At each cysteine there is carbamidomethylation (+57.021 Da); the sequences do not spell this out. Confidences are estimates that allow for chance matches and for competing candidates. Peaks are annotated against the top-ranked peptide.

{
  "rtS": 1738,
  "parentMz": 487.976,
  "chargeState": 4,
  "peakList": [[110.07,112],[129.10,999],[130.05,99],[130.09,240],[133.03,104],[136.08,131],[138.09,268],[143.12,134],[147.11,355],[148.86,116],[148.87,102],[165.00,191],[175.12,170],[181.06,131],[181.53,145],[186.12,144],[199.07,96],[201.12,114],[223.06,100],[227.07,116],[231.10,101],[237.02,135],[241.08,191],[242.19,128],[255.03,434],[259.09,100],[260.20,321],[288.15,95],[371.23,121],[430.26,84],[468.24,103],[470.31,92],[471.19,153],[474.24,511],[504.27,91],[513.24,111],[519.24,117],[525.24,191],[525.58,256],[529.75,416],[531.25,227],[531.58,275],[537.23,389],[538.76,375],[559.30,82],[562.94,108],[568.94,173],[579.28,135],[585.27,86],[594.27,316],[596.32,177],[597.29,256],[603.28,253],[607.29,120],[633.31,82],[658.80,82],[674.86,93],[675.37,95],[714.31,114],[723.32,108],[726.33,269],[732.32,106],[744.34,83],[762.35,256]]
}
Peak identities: 147.11 y1 | 260.20 y2 | 504.27 y4 | 633.31 y5 | 762.35 y6 | 474.24 y8^2 | 538.76 y9^2 | 603.28 y10^2 | 732.32 y12^2 | 531.25 y13^3 | 568.94 y14^3 | 607.29 y15^3 | 744.34 b6 | 594.27 b10^2 | 658.80 b11^2 | 723.32 b12^2 | 129.10 y1-H2O | 130.09 y1-NH3 | 242.19 y2-H2O | 371.23 y3-H2O | 529.75 y9-H2O^2 | 227.07 b2-H2O | 468.24 b4-H2O | 597.29 b5-H2O | 726.33 b6-H2O | 585.27 b10-H2O^2 | 714.31 b12-H2O^2 | 186.12 int. GK | 231.10 int. EE-CO | 241.08 int. EE-H2O | 259.09 int. EE | 531.58 y13^3+i
Likeliest peptide: EDLKEEEEGKEEDEIK (high, 99%)
Modifications: none; Elemental formula: C80H129N19O37; Calculated monoisotopic mass: 1947.8797 Da; Intensity explained: 60%; Bond coverage: 12 of 15; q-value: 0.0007; Neutral mass: 1947.875 Da; Stretches of unproven order: G9-K10, D13-E14

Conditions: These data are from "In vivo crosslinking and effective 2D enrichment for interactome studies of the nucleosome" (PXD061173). The sample comes from Homo sapiens. Experimental condition: strain: K562; material: whole cells; treatment: in vivo crosslinking with DSBSO; dose: 2 mM DSBSO; extract: DBCO bead affinity enrichment of crosslinked peptides, size exclusion fractionation; fraction: SEC fraction 9. The proteins were cleaved with trypsin. Acquired on Orbitrap Eclipse with HCD.